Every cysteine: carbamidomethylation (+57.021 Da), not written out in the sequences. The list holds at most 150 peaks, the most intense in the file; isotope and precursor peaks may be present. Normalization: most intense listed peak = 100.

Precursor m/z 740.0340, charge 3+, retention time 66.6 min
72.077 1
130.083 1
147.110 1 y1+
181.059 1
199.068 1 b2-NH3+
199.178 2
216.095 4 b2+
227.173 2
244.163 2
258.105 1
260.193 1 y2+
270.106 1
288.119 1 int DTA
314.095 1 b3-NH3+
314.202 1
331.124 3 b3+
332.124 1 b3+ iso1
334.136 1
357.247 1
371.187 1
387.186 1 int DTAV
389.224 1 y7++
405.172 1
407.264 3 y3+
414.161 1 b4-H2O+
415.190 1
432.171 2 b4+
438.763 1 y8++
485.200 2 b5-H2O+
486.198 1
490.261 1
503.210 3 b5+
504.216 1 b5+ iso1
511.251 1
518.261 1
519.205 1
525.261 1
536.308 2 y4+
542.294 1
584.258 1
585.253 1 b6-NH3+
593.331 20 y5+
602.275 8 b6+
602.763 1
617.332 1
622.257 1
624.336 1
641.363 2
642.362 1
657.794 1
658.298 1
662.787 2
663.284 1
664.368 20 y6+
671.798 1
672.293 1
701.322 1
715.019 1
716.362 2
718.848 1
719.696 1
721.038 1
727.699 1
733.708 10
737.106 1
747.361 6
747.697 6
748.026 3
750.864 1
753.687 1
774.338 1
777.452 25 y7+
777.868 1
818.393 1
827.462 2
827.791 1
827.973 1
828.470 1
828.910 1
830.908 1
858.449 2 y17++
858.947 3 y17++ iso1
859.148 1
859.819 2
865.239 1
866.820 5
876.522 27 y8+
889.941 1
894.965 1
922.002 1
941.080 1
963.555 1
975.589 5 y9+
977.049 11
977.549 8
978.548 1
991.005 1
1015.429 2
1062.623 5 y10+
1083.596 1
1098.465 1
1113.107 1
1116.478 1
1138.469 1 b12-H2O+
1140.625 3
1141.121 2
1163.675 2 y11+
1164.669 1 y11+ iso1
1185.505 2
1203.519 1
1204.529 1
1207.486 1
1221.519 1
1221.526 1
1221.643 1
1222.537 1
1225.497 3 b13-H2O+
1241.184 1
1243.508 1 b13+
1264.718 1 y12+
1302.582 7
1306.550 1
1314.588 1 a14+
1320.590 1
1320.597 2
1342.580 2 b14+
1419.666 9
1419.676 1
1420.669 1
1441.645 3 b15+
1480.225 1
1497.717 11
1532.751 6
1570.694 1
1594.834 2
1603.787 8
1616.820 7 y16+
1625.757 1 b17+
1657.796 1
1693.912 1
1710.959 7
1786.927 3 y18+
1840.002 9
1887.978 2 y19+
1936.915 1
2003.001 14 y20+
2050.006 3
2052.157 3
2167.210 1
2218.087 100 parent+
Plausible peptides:
* SQDTAVGDGTTTSVVLAGEFLK and a sodium ion in place of a proton (+21.982 Da), position not fixed by the fragments (confidence 90%)
Protein's organism: Cuniculiplasma divulgatum

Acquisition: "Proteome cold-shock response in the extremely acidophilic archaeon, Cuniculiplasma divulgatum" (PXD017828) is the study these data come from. In terms of species, the sample is from Cuniculiplasma divulgatum. The study asks how the acidophilic archaeon Cuniculiplasma divulgatum responds to a short cold shock. Triplicate exponential cultures grown at 37 °C were split; one half was placed at 0 °C for 3 h while the other half stayed at 37 °C, and intracellular proteomes were compared by label-free quantification. Conditions of this sample: strain: S5 (JCM 30642T); material: cells; medium: modified DSMZ medium 88. Proteins were cut into peptides with trypsin.